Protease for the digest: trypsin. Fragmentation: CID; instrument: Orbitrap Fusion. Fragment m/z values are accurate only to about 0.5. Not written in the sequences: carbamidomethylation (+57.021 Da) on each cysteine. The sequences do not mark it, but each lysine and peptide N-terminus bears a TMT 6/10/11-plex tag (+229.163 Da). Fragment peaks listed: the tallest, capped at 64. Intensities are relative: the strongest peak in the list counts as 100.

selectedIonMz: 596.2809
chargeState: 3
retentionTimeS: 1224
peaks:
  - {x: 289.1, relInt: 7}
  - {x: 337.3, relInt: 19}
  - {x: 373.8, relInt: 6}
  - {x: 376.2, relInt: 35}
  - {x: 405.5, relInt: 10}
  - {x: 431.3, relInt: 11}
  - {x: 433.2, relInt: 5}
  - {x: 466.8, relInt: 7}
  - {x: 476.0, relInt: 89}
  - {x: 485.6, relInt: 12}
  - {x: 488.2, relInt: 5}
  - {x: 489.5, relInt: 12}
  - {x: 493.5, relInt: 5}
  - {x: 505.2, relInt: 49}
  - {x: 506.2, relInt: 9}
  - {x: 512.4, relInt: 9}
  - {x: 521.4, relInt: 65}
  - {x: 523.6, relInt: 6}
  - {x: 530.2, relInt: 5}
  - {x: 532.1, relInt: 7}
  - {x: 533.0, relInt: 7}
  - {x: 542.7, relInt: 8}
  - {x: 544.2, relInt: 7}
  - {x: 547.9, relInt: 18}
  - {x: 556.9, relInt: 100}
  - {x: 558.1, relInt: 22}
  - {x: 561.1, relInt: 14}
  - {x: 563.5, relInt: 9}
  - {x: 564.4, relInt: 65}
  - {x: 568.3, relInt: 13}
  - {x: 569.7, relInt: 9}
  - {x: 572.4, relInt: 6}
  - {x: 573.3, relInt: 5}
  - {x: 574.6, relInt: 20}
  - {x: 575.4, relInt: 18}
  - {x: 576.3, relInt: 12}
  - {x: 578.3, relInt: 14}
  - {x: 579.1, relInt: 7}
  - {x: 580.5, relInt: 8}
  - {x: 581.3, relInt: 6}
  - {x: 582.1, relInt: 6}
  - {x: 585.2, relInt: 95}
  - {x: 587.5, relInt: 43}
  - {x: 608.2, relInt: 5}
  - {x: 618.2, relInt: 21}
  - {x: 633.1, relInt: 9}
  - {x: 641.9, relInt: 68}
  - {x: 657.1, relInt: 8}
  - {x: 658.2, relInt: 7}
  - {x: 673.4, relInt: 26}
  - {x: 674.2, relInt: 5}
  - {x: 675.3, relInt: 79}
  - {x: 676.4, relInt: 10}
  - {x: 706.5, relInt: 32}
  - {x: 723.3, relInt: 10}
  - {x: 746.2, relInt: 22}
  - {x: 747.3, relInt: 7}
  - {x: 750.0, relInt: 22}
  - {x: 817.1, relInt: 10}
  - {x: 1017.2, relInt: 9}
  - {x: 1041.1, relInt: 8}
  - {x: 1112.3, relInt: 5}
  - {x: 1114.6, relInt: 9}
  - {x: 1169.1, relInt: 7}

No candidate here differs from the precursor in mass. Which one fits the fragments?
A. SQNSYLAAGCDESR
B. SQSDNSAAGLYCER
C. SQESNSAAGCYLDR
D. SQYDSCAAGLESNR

D = SQYDSCAAGLESNR. Matching the b and y ions to the spectrum gives 4 for A, 1 for B, 2 for C and 15 for D.

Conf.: 0.99
Peak labels: y7²⁺ 373.8 | y3 376.2 | y4-NH3 488.2 | y9²⁺ 489.5 | y4 505.2 | y4 M+1 506.2 | b7-H2O²⁺ 512.4 | b7²⁺ 521.4 | b8-H2O²⁺ 547.9 | b8²⁺ 556.9 | b9²⁺ 585.2 | b3 608.2 | y5 618.2 | b10²⁺ 641.9 | y6 675.3 | y6 M+1 676.4 | b11²⁺ 706.5 | b4 723.3 | y7 746.2 | y7 M+1 747.3 | b12²⁺ 750.0 | b8 1112.3